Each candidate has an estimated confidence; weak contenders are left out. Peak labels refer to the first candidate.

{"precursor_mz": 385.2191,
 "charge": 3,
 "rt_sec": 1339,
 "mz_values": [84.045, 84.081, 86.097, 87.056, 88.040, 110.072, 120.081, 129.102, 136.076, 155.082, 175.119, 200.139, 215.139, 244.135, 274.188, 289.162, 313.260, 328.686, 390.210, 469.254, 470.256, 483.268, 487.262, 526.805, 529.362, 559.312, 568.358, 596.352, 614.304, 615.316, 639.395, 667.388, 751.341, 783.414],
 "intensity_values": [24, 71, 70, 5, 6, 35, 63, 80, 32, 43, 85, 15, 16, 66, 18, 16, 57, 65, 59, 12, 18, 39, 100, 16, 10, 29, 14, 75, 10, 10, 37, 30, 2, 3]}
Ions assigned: 175.119 y1 | 289.162 y2 | 390.210 y3 | 487.262 y4 | 244.135 y4^2 | 615.316 y6 | 783.414 y8 | 470.256 y9^2 | 526.805 y10^2 | 215.139 b2 | 596.352 b6 | 667.388 b7 | 469.254 y4-18 | 568.358 a6 | 639.395 a7 | 86.097 imm L/I | 87.056 imm N
Peptide call: TLRPAGAPTNR
Estimated confidence: high
PTMs: none | Elemental formula: C48H84N18O15 | Error: -0.8 ppm | Intensity explained: 51% | Backbone bonds with an ion: 9 of 10 | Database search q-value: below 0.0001 | From protein: Krueppel-like factor 4 (Klf4, Q60793) | Position in protein: 33-43 | Species: Mus musculus | Observed mass: 1152.635 Da

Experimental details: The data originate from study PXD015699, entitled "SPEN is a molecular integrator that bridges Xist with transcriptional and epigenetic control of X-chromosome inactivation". Sample species: Mus musculus. Sample conditions: material: nuclear extract; extract: GFP-trap immunoprecipitate. Digestion of the proteins employed trypsin. Mass spectrometer Q Exactive HF-X, fragmentation HCD.